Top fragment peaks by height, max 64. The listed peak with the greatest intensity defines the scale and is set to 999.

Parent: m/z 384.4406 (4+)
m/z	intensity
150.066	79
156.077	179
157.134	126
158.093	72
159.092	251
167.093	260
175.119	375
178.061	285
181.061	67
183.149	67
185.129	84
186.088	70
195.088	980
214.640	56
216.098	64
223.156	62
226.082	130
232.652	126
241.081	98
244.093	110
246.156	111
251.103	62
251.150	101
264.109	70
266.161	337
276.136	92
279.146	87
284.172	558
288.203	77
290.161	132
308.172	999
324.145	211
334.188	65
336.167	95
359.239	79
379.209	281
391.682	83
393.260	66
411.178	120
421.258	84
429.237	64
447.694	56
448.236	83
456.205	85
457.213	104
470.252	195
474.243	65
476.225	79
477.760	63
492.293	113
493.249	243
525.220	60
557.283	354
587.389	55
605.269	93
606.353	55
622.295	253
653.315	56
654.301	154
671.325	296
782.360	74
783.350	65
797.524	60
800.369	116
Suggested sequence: LGHLANEENSWHK (confident)
PTMs: none
Calculated monoisotopic mass: 1533.7324 Da
Bond coverage: 8 of 12
Protein's organism: Ruegeria pomeroyi
Observed mass: 1533.733 Da
Matched peaks:
| m/z | ion |
|---|---|
| 308.172 | b3 |
| 284.172 | y2 |
| 557.283 | y4 |
| 266.161 | y2-H2O |
| 671.325 | y5 |
| 379.209 | int. GHLA |
| 159.092 | Imm-W |
| 470.252 | y3 |
| 654.301 | y5-NH3 |
| 290.161 | b3-H2O |
| 411.178 | int. SWH |
| 800.369 | y6 |
| 492.293 | b5 |
| 336.167 | y5 2+ |
| 279.146 | y4 2+ |
| 456.205 | y7-H2O 2+ |
| 421.258 | b4 |
| 391.682 | y6-H2O 2+ |
| 782.360 | y6-H2O |
| 393.260 | a4 |
| 783.350 | y6-NH3 |
| 525.220 | int. NSWH |
| 653.315 | y5-H2O |

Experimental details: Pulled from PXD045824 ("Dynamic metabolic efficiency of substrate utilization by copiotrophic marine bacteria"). Species in the dataset: Alteromonas macleodii and Ruegeria pomeroyi DSS-3. Conditions of this sample: strain: DSS-3; material: cells; medium: glucose + acetate. Protease for the digest: trypsin. For these measurements the instrument was Orbitrap Fusion.